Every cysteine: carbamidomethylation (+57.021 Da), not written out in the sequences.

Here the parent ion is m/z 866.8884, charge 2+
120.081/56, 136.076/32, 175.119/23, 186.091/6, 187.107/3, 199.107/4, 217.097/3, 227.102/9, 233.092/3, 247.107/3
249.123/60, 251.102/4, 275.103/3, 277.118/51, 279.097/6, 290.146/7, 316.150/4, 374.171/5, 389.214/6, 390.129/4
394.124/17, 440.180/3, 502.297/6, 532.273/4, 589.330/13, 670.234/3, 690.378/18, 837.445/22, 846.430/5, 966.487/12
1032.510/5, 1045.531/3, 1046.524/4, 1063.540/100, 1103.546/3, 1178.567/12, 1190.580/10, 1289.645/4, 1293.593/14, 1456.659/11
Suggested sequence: FEYDDPEFTSLVDR - 0.99
PTMs: none
Formula: C78H109N17O28
Calculated monoisotopic mass: 1731.7628 Da
Precursor mass error: -0.3 ppm
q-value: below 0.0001
Measured neutral mass: 1731.762 Da
Order not shown by the fragments: F1-E2
Annotation:
120.081/56 [imm F], 136.076/32 [imm Y], 175.119/23 [y1], 186.091/6 [none], 187.107/3 [none], 199.107/4 [int. PE-CO], 217.097/3 [none], 227.102/9 [int. PE], 233.092/3 [none], 247.107/3 [none]
249.123/60 [a2], 251.102/4 [int. YD-CO], 275.103/3 [none], 277.118/51 [b2], 279.097/6 [int. YD], 290.146/7 [y2], 316.150/4 [none], 374.171/5 [int. PEF], 389.214/6 [y3], 390.129/4 [none]
394.124/17 [int. YDD], 440.180/3 [b3], 502.297/6 [y4], 532.273/4 [y9^2], 589.330/13 [y5], 670.234/3 [b5], 690.378/18 [y6], 837.445/22 [y7], 846.430/5 [none], 966.487/12 [y8]
1032.510/5 [none], 1045.531/3 [y9-H2O], 1046.524/4 [none], 1063.540/100 [y9], 1103.546/3 [none], 1178.567/12 [y10], 1190.580/10 [none], 1289.645/4 [none], 1293.593/14 [y11], 1456.659/11 [y12]

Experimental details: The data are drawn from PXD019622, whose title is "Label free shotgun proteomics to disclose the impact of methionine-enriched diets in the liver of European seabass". Material from Dicentrarchus labrax was analysed. Recorded for this sample: material: liver; time: 85 days of feeding. Proteins were digested with trypsin. Measured on Q Exactive.